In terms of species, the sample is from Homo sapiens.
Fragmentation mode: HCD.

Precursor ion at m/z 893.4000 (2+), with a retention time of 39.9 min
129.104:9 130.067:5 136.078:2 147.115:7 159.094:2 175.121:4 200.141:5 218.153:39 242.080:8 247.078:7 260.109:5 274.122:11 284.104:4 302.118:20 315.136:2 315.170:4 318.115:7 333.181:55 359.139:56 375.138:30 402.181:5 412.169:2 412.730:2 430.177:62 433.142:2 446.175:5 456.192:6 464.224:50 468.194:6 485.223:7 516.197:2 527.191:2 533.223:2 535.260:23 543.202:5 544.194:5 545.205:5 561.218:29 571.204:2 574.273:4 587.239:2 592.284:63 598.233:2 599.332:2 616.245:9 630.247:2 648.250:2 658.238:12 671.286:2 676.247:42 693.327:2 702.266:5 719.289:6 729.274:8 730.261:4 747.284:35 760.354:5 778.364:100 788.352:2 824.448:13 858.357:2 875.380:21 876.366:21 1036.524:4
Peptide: EYRRC[+57.0215]QDWGAMDAK
Chance of being right: 99%
Matched intensity: 70%; Backbone bonds with an ion: 7 of 13; From protein: Gamma-crystallin C (CRYGC, P07315); Protein's organism: Homo sapiens
Fragment annotation: 129.10 y1-H2O, 136.08 imm(Y), 147.12 y1, 159.09 imm(W), 200.14 y2-H2O, 218.15 y2, 247.08 internal MD, 260.11 internal GAM, 274.12 internal DW-CO, 302.12 internal DW, 315.17 y3-H2O, 318.12 internal AMD, 333.18 y3, 359.14 internal DWG, 375.14 internal GAMD, 430.18 internal QDW, 464.22 y4, 535.26 y5, 574.27 y6-H2O, 592.28 y6, 760.35 y7-H2O, 778.36 y7, 875.38 y8-H2O, 876.37 y8-NH3